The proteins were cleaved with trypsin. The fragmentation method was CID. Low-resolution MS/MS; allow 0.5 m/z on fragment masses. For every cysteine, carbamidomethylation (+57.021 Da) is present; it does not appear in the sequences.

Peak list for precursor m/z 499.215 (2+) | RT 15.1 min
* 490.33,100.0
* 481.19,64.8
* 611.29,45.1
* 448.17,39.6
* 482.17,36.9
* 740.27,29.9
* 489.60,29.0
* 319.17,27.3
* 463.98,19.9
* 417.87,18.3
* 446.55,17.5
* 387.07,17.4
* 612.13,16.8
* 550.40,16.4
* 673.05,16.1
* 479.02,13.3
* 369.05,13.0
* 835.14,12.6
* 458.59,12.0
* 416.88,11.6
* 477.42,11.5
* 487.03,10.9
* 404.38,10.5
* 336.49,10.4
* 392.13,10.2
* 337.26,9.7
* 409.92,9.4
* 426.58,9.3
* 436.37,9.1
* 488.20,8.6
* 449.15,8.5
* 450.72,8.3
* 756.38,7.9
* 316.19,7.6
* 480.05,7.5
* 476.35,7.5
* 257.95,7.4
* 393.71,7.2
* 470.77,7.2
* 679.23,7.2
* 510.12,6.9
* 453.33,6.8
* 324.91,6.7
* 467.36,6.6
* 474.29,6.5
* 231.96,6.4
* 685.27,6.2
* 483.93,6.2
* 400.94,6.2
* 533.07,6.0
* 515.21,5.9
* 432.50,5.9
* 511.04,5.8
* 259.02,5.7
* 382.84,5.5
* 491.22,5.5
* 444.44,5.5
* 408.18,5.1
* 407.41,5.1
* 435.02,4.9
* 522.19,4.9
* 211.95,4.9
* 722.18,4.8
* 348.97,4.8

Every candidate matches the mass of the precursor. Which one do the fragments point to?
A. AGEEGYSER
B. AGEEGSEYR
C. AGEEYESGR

(C)

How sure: 99%
Annotated peaks: y3 (319.17) | b4-18 (369.05) | b4 (387.07) | y4 (448.17) | y4 iso1 (449.15) | precursor-18^2+ (490.33) | a5 (522.19) | y5 (611.29) | y5 iso1 (612.13) | b6 (679.23) | y6 (740.27)